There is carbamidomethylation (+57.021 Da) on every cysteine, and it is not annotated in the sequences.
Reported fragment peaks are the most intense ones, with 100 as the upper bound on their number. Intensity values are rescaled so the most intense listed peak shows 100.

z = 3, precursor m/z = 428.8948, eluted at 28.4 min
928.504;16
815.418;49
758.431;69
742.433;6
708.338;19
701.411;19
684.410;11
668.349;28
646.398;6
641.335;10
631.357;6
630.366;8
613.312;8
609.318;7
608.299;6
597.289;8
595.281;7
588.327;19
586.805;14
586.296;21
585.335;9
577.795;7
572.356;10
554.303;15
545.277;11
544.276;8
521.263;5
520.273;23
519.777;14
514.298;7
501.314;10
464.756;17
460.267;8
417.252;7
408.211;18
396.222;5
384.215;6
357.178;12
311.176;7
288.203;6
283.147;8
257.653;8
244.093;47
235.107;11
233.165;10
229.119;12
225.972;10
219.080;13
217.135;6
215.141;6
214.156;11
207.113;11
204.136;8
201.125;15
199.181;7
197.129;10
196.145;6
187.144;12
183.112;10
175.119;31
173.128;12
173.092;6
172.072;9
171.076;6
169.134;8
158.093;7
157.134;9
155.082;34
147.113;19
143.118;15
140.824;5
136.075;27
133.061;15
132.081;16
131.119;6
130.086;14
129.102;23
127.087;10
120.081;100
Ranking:
1) IDQIFNHLER (prob. 99%)
Mods: none
Chemical formula: C57H89N17O17
Intensity explained: 34%
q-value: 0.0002
Order not shown by the fragments: L8-E9
Fragment annotation:
mz,ion
175.12,y1
417.25,y3
554.30,y4
668.35,y5
815.42,y6
408.21,y6++
928.50,y7
464.76,y7++
586.30,y9++
229.12,b2
357.18,b3
158.09,y1-NH3
519.78,y8-H2O++
520.27,y8-NH3++
201.13,a2
120.08,immonium F

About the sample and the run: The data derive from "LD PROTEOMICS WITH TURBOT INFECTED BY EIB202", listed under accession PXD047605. Source organism: Scophthalmus maximus. Recorded for this sample: material: liver lipid droplets; time: 48 hours post-injection; treatment: PBS injection (control). Proteins were cut into peptides with trypsin. The instrument was Q Exactive HF, and the fragmentation method was HCD.